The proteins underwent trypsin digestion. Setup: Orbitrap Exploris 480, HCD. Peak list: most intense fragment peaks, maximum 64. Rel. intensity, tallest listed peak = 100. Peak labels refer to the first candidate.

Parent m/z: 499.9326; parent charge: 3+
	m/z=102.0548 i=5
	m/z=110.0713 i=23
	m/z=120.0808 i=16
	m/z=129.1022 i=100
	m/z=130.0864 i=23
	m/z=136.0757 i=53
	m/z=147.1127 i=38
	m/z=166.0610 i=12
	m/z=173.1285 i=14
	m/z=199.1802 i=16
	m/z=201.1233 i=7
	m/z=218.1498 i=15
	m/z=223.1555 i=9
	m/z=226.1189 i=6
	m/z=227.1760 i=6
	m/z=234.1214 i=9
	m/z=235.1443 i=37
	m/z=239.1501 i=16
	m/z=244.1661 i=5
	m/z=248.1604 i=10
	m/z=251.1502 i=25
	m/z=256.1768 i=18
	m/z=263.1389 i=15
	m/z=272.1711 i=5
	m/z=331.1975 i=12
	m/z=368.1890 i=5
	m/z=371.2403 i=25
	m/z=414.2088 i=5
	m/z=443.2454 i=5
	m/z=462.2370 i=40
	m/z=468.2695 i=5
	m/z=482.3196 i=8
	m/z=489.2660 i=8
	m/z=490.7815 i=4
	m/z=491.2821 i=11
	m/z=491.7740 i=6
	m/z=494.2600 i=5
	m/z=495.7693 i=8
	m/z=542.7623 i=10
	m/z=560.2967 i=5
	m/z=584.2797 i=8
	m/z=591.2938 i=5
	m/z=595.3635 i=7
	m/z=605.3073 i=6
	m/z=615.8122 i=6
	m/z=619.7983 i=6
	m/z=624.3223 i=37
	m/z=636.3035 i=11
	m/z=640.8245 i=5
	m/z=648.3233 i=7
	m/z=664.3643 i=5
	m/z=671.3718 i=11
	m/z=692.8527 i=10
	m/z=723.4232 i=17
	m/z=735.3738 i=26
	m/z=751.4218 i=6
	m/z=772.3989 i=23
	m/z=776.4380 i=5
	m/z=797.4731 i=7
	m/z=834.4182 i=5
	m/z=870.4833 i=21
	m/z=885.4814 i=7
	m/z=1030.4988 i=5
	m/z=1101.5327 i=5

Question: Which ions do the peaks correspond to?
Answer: {"y1": 147.1127, "y2": 218.1498, "y9²⁺": 495.7693, "y10²⁺": 560.2967, "y11²⁺": 624.3223, "y12²⁺": 692.8527, "y12³⁺": 462.2370, "b2": 251.1502, "b9²⁺": 542.7623, "b10²⁺": 591.2938, "b11²⁺": 640.8245, "y1-H2O": 129.1022, "y1-NH3": 130.0864, "y2-NH3": 201.1233, "y11-NH3²⁺": 615.8122, "a2": 223.1555, "precursor-NH3³⁺": 494.2600, "immonium E": 102.0548, "immonium H": 110.0713, "immonium F": 120.0808}

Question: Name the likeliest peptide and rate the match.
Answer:
- LHQEFRDTGPVAK (99%)
Probable co-eluting peptide: YVVM(ox)SAPSK (2+), giving b2 263.1389, y3 331.1975, y5 489.2660, y6 636.3035, y7 735.3738